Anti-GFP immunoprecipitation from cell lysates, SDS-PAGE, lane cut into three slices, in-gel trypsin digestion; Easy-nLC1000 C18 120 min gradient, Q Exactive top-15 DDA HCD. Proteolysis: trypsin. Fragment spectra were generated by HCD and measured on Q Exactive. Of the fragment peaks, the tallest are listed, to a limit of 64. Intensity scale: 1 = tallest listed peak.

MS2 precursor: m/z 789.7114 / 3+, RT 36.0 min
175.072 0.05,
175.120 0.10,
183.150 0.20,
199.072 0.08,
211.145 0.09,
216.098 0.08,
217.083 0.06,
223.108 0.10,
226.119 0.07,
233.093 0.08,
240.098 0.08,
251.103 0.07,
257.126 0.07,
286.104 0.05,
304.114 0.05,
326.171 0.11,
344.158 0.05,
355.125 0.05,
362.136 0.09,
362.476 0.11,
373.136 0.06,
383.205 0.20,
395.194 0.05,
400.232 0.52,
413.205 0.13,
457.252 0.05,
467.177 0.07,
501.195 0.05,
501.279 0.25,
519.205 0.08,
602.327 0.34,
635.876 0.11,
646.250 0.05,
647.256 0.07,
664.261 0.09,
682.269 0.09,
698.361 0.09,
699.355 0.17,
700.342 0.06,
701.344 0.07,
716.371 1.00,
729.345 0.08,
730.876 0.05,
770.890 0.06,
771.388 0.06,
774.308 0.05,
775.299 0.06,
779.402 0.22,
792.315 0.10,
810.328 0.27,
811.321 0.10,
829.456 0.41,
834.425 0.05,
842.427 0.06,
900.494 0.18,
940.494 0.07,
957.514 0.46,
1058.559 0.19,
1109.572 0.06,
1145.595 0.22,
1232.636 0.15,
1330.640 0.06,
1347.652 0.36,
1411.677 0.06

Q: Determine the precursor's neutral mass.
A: It is 2366.112 Da, since (m/z − 1.00728) × 3 gives that value.

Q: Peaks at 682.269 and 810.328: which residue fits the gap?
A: It works out to 128.059, which fits glutamine (Q) (residue mass 128.059).

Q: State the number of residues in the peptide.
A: A total of 22 residues.

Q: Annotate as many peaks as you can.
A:
y6	716.371
y3	400.232
y9	957.514
y7	829.456
y13	1347.652
y5	602.327
b7	810.328
y4	501.279
y11	1145.595
y15^2	779.402
y3-NH3	383.205
int PL-CO	183.150
y10	1058.559
y8	900.494
y12	1232.636
int PLN[+0.9840]S	413.205
int PLN[+0.9840]	326.171
b7-H2O	792.315
y1	175.120
a2	223.108
y6-H2O	698.361
b3-H2O	362.136
b6-H2O	664.261
int PL	211.145
b6	682.269
b2-H2O	233.093
int SQ	216.098
int SE-H2O	199.072
b4	467.177
int QQ	257.126
int QP	226.119
y9-NH3	940.494
b2	251.103
y15-NH3^2 isotope	771.388
int SE	217.083
y15-NH3^2	770.890
int SS	175.072
y14^2	730.876
int SQQ	344.158
y16-H2O^2	834.425
int SES	304.114
int SES-H2O	286.104

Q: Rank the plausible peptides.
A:
1) YSESSQQPLN[+0.9840]SSTGAINTTPQR	98%

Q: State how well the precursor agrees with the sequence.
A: Error +5.8 ppm vs. calculated m/z 789.7068.

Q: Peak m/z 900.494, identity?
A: m/z 900.494 is identified as y8, representing the last 8 residues (AINTTPQR), charge 1+.

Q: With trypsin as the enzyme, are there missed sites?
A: It has none.